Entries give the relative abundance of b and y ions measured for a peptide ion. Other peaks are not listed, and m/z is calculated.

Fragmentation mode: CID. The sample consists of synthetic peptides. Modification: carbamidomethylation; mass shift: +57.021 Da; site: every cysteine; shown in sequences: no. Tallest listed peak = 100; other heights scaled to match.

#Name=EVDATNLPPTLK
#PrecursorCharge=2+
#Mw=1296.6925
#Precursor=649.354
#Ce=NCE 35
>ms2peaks
229.118 / 2% "b2"
260.197 / 1% "y2"
344.145 / 1% "b3"
361.245 / 1% "y3"
415.182 / 2% "b4"
442.266 / 1% "y8²⁺"
458.297 / 5% "y4"
477.785 / 1% "y9²⁺"
516.230 / 3% "b5"
535.298 / 3% "y10²⁺"
555.350 / 100% "y5"
630.273 / 4% "b6"
668.434 / 12% "y6"
743.357 / 31% "b7"
782.477 / 14% "y7"
840.410 / 2% "b8"
883.525 / 13% "y8"
937.463 / 1% "b9"
954.562 / 3% "y9"
1038.510 / 2% "b10"
1069.589 / 10% "y10"
1151.594 / 3% "b11"

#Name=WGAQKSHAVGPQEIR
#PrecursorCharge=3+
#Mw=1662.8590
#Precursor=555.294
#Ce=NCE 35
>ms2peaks
175.119 / 6% "y1"
244.108 / 12% "b2"
273.156 / 1% "y4²⁺"
286.153 / 1% "b5²⁺"
288.203 / 43% "y2"
315.145 / 9% "b3"
321.682 / 10% "y5²⁺"
350.193 / 10% "y6²⁺"
398.198 / 12% "b7²⁺"
399.727 / 10% "y7²⁺"
417.246 / 7% "y3"
433.717 / 53% "b8²⁺"
435.246 / 12% "y8²⁺"
443.204 / 8% "b4"
483.251 / 62% "b9²⁺"
503.775 / 23% "y9²⁺"
511.762 / 40% "b10²⁺"
545.304 / 9% "y4"
547.291 / 24% "y10²⁺"
560.288 / 1% "b11²⁺"
571.299 / 7% "b5"
611.339 / 13% "y11²⁺"
624.318 / 4% "b12²⁺"
642.357 / 41% "y5"
658.331 / 2% "b6"
675.368 / 19% "y12²⁺"
688.839 / 52% "b13²⁺"
699.378 / 100% "y6"
710.886 / 20% "y13²⁺"
739.397 / 73% "y14²⁺"
745.381 / 20% "b14²⁺"
795.390 / 10% "b7"
798.447 / 47% "y7"
866.427 / 8% "b8"
869.484 / 17% "y8"
965.495 / 4% "b9"
1006.543 / 1% "y9"
1022.517 / 4% "b10"
1093.575 / 1% "y10"

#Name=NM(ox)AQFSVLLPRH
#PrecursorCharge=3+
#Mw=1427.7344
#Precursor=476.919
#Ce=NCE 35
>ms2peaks
156.077 / 2% "y1"
205.119 / 4% "y3²⁺"
261.661 / 22% "y4²⁺"
262.086 / 22% "b2"
312.178 / 1% "y2"
318.203 / 10% "y5²⁺"
333.123 / 2% "b3"
367.737 / 4% "y6²⁺"
409.231 / 100% "y3"
411.253 / 9% "y7²⁺"
461.181 / 5% "b4"
484.787 / 6% "y8²⁺"
522.315 / 25% "y4"
548.817 / 9% "y9²⁺"
584.335 / 79% "y10²⁺"
608.250 / 3% "b5"
635.399 / 25% "y5"
637.340 / 7% "b11²⁺"
657.853 / 5% "y11²⁺"
695.282 / 5% "b6"
734.467 / 4% "y6"
794.350 / 25% "b7"
821.499 / 2% "y7"
907.434 / 17% "b8"
968.568 / 1% "y8"
1020.518 / 1% "b9"
1096.626 / 1% "y9"

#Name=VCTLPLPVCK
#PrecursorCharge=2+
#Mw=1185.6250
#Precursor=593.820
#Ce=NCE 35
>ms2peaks
260.106 / 15% "b2"
307.143 / 3% "y2"
357.204 / 6% "y6²⁺"
361.154 / 13% "b3"
406.212 / 1% "y3"
413.746 / 1% "y7²⁺"
464.270 / 1% "y8²⁺"
474.238 / 19% "b4"
503.265 / 22% "y4"
544.286 / 8% "y9²⁺"
571.291 / 1% "b5"
616.349 / 2% "y5"
684.375 / 11% "b6"
713.401 / 100% "y6"
781.428 / 1% "b7"
826.486 / 15% "y7"
880.496 / 3% "b8"
927.533 / 49% "y8"
1040.527 / 4% "b9"
1087.564 / 1% "y9"

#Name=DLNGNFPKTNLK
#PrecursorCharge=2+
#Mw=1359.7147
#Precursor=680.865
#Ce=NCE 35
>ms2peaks
229.118 / 5% "b2"
260.197 / 5% "y2"
343.161 / 3% "b3"
350.721 / 1% "y6²⁺"
374.240 / 9% "y3"
400.183 / 7% "b4"
424.255 / 3% "y7²⁺"
475.287 / 23% "y4"
481.277 / 4% "y8²⁺"
494.248 / 1% "b9²⁺"
509.788 / 24% "y9²⁺"
514.226 / 9% "b5"
551.270 / 1% "b10²⁺"
566.809 / 90% "y10²⁺"
603.382 / 5% "y5"
607.812 / 3% "b11²⁺"
623.351 / 77% "y11²⁺"
661.294 / 30% "b6"
700.435 / 100% "y6"
758.347 / 1% "b7"
847.504 / 41% "y7"
886.442 / 2% "b8"
961.547 / 15% "y8"
987.489 / 8% "b9"
1018.568 / 30% "y9"
1101.532 / 10% "b10"
1132.611 / 13% "y10"
1214.616 / 14% "b11"

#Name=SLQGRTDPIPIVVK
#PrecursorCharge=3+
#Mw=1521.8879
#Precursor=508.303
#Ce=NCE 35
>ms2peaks
147.113 / 1% "y1"
173.128 / 19% "y3²⁺"
201.123 / 15% "b2"
246.181 / 4% "y2"
271.656 / 2% "b5²⁺"
278.197 / 23% "y5²⁺"
322.180 / 1% "b6²⁺"
329.182 / 3% "b3"
345.250 / 4% "y3"
379.693 / 15% "b7²⁺"
383.265 / 22% "y7²⁺"
386.203 / 2% "b4"
428.220 / 12% "b8²⁺"
458.334 / 10% "y4"
484.762 / 80% "b9²⁺"
491.303 / 13% "y9²⁺"
533.288 / 2% "b10²⁺"
542.305 / 2% "b5"
555.386 / 73% "y5"
569.353 / 5% "y10²⁺"
597.864 / 29% "y11²⁺"
639.364 / 2% "b12²⁺"
643.352 / 4% "b6"
661.893 / 100% "y12²⁺"
668.471 / 6% "y6"
718.435 / 1% "y13²⁺"
758.379 / 10% "b7"
765.523 / 16% "y7"
855.432 / 5% "b8"
880.550 / 1% "y8"
968.516 / 9% "b9"
981.598 / 1% "y9"

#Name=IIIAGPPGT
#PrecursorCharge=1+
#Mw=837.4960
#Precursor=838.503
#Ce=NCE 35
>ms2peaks
274.140 / 9% "y3"
340.259 / 1% "b3"
371.193 / 100% "y4"
411.297 / 1% "b4"
428.214 / 54% "y5"
468.318 / 2% "b5"
499.251 / 32% "y6"
565.371 / 16% "b6"
612.335 / 33% "y7"
662.424 / 6% "b7"
719.445 / 32% "b8"
725.419 / 1% "y8"

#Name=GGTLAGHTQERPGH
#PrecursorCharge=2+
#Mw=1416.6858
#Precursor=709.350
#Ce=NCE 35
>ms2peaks
213.098 / 1% "y2"
216.098 / 3% "b3"
297.653 / 1% "b7²⁺"
310.151 / 24% "y3"
329.182 / 10% "b4"
348.177 / 2% "b8²⁺"
400.219 / 7% "b5"
412.206 / 3% "b9²⁺"
457.241 / 2% "b6"
466.252 / 41% "y4"
476.728 / 3% "b10²⁺"
481.234 / 24% "y8²⁺"
509.744 / 32% "y9²⁺"
545.263 / 22% "y10²⁺"
554.778 / 7% "b11²⁺"
594.299 / 51% "b7"
595.295 / 40% "y5"
601.805 / 26% "y11²⁺"
603.305 / 8% "b12²⁺"
631.815 / 52% "b13²⁺"
652.329 / 42% "y12²⁺"
680.839 / 10% "y13²⁺"
695.347 / 21% "b8"
723.353 / 24% "y6"
823.406 / 14% "b9"
824.401 / 100% "y7"
952.448 / 43% "b10"
961.460 / 40% "y8"
1018.481 / 93% "y9"
1089.518 / 35% "y10"
1108.549 / 55% "b11"
1202.603 / 1% "y11"
1205.602 / 1% "b12"
1262.624 / 9% "b13"

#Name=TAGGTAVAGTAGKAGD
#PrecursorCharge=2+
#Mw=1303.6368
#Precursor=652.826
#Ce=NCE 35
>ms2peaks
191.066 / 2% "y2"
230.114 / 1% "b3"
262.103 / 9% "y3"
287.135 / 2% "b4"
388.183 / 3% "b5"
390.198 / 14% "y4"
447.220 / 39% "y5"
459.220 / 7% "b6"
459.238 / 7% "y11²⁺"
509.762 / 1% "y12²⁺"
518.257 / 29% "y6"
522.278 / 16% "b13²⁺"
538.273 / 2% "y13²⁺"
557.796 / 72% "b14²⁺"
558.288 / 72% "b7"
566.783 / 23% "y14²⁺"
586.307 / 28% "b15²⁺"
602.302 / 4% "y15²⁺"
619.305 / 16% "y7"
629.325 / 23% "b8"
676.326 / 79% "y8"
686.347 / 8% "b9"
747.363 / 100% "y9"
787.394 / 8% "b10"
846.432 / 37% "y10"
858.432 / 13% "b11"
915.453 / 9% "b12"
917.469 / 27% "y11"
1018.516 / 6% "y12"
1043.548 / 31% "b13"
1075.538 / 3% "y13"
1114.585 / 9% "b14"
1132.559 / 13% "y14"
1171.607 / 1% "b15"
1203.596 / 1% "y15"

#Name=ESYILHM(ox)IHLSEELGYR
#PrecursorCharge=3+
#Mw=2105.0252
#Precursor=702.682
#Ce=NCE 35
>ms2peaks
217.082 / 2% "b2"
319.169 / 3% "y5²⁺"
338.182 / 8% "y2"
372.190 / 7% "b6²⁺"
380.145 / 7% "b3"
395.204 / 11% "y3"
427.206 / 1% "y7²⁺"
483.748 / 7% "y8²⁺"
493.229 / 12% "b4"
502.250 / 4% "b8²⁺"
508.288 / 16% "y4"
552.278 / 26% "y9²⁺"
570.779 / 16% "b9²⁺"
606.313 / 8% "b5"
608.820 / 12% "y10²⁺"
627.321 / 18% "b10²⁺"
637.330 / 29% "y5"
670.837 / 19% "b11²⁺"
682.337 / 29% "y11²⁺"
735.358 / 9% "b12²⁺"
743.372 / 3% "b6"
750.867 / 84% "y12²⁺"
766.373 / 14% "y6"
799.880 / 7% "b13²⁺"
807.409 / 100% "y13²⁺"
853.405 / 47% "y7"
856.422 / 9% "b14²⁺"
863.951 / 32% "y14²⁺"
884.932 / 5% "b15²⁺"
890.408 / 21% "b7"
966.464 / 29% "b16²⁺"
966.489 / 29% "y8"
1003.492 / 8% "b8"
1103.548 / 2% "y9"
1140.551 / 2% "b9"
1216.632 / 3% "y10"
1363.667 / 1% "y11"

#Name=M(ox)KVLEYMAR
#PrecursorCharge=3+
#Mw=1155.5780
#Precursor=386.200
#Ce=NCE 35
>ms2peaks
175.119 / 12% "y1"
188.107 / 1% "b3²⁺"
189.102 / 5% "y3²⁺"
244.649 / 3% "b4²⁺"
246.156 / 35% "y2"
270.634 / 44% "y4²⁺"
276.138 / 5% "b2"
309.170 / 42% "b5²⁺"
335.155 / 5% "y5²⁺"
375.206 / 5% "b3"
377.197 / 100% "y3"
441.231 / 5% "y7²⁺"
456.222 / 13% "b7²⁺"
488.290 / 11% "b4"
491.740 / 3% "b8²⁺"
505.279 / 9% "y8²⁺"
540.260 / 53% "y4"
617.333 / 22% "b5"
669.302 / 4% "y5"
780.396 / 7% "b6"
782.387 / 1% "y6"
881.455 / 1% "y7"

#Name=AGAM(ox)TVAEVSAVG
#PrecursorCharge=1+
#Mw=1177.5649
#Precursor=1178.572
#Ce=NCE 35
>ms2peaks
333.177 / 1% "y4"
347.138 / 1% "b4"
448.186 / 1% "b5"
547.254 / 1% "b6"
561.288 / 1% "y6"
618.292 / 1% "b7"
632.325 / 1% "y7"
731.393 / 1% "y8"
747.334 / 4% "b8"
832.441 / 1% "y9"
846.403 / 18% "b9"
933.435 / 8% "b10"
979.477 / 1% "y10"
1004.472 / 28% "b11"
1050.514 / 1% "y11"
1103.540 / 100% "b12"

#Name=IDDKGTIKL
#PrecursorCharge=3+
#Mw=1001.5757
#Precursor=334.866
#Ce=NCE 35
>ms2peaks
132.102 / 1% "y1"
187.144 / 1% "y3²⁺"
229.118 / 3% "b2"
236.624 / 1% "b4²⁺"
237.668 / 1% "y4²⁺"
260.197 / 1% "y2"
265.134 / 1% "b5²⁺"
266.179 / 1% "y5²⁺"
315.658 / 1% "b6²⁺"
330.226 / 1% "y6²⁺"
344.145 / 1% "b3"
372.200 / 1% "b7²⁺"
373.281 / 1% "y3"
387.740 / 19% "y7²⁺"
436.248 / 14% "b8²⁺"
445.253 / 100% "y8²⁺"
472.240 / 1% "b4"
474.329 / 1% "y4"
529.262 / 1% "b5"
531.350 / 1% "y5"
630.309 / 1% "b6"
659.445 / 1% "y6"
743.393 / 1% "b7"
889.499 / 1% "y8"